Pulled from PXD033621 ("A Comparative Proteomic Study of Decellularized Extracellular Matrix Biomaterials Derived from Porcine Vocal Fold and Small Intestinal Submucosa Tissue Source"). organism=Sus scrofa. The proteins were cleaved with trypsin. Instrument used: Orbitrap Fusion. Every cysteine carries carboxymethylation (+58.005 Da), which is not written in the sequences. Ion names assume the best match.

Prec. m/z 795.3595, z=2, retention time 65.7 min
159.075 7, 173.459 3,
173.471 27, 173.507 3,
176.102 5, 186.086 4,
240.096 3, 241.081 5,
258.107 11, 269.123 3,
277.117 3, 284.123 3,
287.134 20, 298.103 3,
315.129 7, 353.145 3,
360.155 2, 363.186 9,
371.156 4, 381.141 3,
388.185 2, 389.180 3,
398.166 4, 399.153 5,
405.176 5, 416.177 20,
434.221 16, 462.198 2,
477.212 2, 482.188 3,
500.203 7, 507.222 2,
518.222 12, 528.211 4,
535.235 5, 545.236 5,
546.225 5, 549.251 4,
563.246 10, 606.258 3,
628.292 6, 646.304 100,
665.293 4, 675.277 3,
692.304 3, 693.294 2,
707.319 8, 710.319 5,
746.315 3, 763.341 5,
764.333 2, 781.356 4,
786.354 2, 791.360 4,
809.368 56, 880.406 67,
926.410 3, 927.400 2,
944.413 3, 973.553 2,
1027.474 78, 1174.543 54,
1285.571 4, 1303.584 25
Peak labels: {"b2": 159.075, "internal GQ": 186.086, "internal QE-H2O": 240.096, "internal QE": 258.107, "b3-H2O": 269.123, "internal EF": 277.117, "internal PDA": 284.123, "b3": 287.134, "internal GQE": 315.129, "y3": 363.186, "internal PDAS": 371.156, "a4": 388.185, "b4-H2O": 398.166, "b4-NH3": 399.153, "internal QEF": 405.176, "b4": 416.177, "y4": 434.221, "internal GQEF": 462.198, "b5-H2O": 545.236, "b5-NH3": 546.225, "y5": 549.251, "b5": 563.246, "y6-H2O": 628.292, "y6": 646.304, "b6-H2O": 692.304, "b6-NH3": 693.294, "y12-H2O^2": 707.319, "b6": 710.319, "b7-H2O": 763.341, "b7": 781.356, "precursor-H2O^2": 786.354, "y7-H2O": 791.360, "y7": 809.368, "y8": 880.406, "b8-H2O": 926.410, "b8": 944.413, "y9": 1027.474, "y10": 1174.543, "y11-H2O": 1285.571, "y11": 1303.584}
Likeliest peptide: TGQEFFAYPDASEK - high, 99%
Modified residues: none; Explained intensity: 84%; Bonds covered: 10 of 13; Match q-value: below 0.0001; Precursor neutral mass: 1588.704 Da